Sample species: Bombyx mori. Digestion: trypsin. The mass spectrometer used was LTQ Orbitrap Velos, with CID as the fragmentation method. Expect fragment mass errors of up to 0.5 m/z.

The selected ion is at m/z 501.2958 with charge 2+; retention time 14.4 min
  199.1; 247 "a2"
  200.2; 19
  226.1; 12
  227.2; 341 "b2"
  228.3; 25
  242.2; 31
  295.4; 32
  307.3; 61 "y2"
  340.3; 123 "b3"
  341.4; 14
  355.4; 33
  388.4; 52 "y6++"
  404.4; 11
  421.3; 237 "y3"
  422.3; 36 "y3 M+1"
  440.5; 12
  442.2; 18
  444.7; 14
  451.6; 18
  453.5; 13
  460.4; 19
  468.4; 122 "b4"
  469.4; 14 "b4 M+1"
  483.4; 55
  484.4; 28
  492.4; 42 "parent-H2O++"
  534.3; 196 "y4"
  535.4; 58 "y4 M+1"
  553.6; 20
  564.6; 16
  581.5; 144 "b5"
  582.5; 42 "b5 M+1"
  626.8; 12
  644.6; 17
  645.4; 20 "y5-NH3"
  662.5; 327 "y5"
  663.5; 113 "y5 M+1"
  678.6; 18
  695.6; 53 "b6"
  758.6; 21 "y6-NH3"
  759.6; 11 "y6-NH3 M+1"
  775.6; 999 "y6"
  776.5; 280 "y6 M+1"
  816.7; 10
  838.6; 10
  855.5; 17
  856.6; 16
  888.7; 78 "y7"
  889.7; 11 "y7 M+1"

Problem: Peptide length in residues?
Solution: The peptide is 8 residues long.

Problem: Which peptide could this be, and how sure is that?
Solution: ILLQLNC(cam)K
Posterior probability: 99%

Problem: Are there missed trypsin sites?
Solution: The peptide contains none.

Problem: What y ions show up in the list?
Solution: y2, y3, y4, y5, y6 and y7.

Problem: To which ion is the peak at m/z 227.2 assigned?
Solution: The identity of the m/z 227.2 peak is b2: the first 2 residues (IL), charge 1+.

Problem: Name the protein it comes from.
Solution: Piwi-like protein Ago3 (AGO3, A9ZSZ2), residues 669 to 676 (shared; other genes: 2).